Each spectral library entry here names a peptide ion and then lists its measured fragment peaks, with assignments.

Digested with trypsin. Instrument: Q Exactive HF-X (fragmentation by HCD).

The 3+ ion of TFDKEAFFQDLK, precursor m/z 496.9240
101.073	84	immonium Q
120.083	999	immonium F
129.104	440	y(1)-H2O
130.088	130	y(1)-NH3
147.115	259	y(1)
173.131	299	?
177.104	44	?
185.167	84	?
201.126	236	?
203.121	36	?
209.095	43	?
213.163	39	?
221.132	713	a(2)
226.122	108	?
231.116	94	b(2)-H2O
235.112	48	?
242.190	39	y(2)-H2O
244.097	53	int(QD)
244.133	94	int(DK)
249.126	95	b(2)
260.201	399	y(2)
270.149	36	?
276.137	50	int(FQ)
300.921	43	?
310.180	37	?
314.212	41	?
355.163	37	?
357.180	38	int(QDL)
373.162	48	?
375.229	112	y(3)
384.109	67	?
391.162	108	?
436.269	42	?
444.216	56	int(DKEA)
485.276	72	y(4)-H2O
486.260	124	y(4)-NH3
488.292	46	?
490.290	98	?
492.808	56	?
503.290	133	y(4)
520.250	39	int(FDKE)
559.327	99	?
563.299	117	?
581.338	101	?
591.282	69	?
603.284	40	b(5)-H2O
605.336	64	?
620.824	89	y(10)++
621.310	59	?
650.359	300	y(5)
672.411	38	?
680.408	107	?
692.331	102	b(6)
694.354	80	y(11)++
704.295	107	?
715.456	56	?
738.353	39	?
793.495	157	?
797.429	120	y(6)
817.376	61	?
839.400	57	b(7)
868.469	142	y(7)
981.447	43	?
997.512	131	y(8)
P(correct): 0.99